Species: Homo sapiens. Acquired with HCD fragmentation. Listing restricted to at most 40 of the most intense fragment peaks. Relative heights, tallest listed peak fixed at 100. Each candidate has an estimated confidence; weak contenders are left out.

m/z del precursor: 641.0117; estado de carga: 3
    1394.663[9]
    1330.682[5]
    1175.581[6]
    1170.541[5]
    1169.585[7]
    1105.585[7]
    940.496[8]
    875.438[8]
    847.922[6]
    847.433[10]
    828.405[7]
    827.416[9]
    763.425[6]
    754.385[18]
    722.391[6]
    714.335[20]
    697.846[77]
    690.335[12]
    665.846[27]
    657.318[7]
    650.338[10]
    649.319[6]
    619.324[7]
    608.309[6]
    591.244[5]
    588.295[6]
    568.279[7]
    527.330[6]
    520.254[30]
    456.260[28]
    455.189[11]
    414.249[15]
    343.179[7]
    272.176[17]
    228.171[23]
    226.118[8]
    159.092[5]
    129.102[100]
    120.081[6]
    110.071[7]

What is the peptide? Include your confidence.
VKWLPQNDLLGHPM(+15.99)TR, 0.90

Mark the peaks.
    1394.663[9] ?
    1330.682[5] y12-CH4SO
    1175.581[6] ?
    1170.541[5] ?
    1169.585[7] y10
    1105.585[7] ?
    940.496[8] y8
    875.438[8] ?
    847.922[6] ?
    847.433[10] y14^2
    828.405[7] ?
    827.416[9] y7
    763.425[6] y7-CH4SO
    754.385[18] y13^2
    722.391[6] y13-CH4SO^2
    714.335[20] y6
    697.846[77] y12^2
    690.335[12] ?
    665.846[27] y12-CH4SO^2
    657.318[7] y5
    650.338[10] y6-CH4SO
    649.319[6] y11^2
    619.324[7] ?
    608.309[6] ?
    591.244[5] ?
    588.295[6] ?
    568.279[7] ?
    527.330[6] b4
    520.254[30] y4
    456.260[28] ?
    455.189[11] PQND internal
    414.249[15] b3
    343.179[7] ?
    272.176[17] ?
    228.171[23] b2
    226.118[8] PQ internal
    159.092[5] imm W
    129.102[100] ?
    120.081[6] ?
    110.071[7] imm H

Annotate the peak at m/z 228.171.
The ion observed at m/z 228.171 is b2. It represents the first 2 residues (VK), charge 1+.

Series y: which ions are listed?
y4, y5, y6, y7, y8, y10, y11, y12, y13 and y14.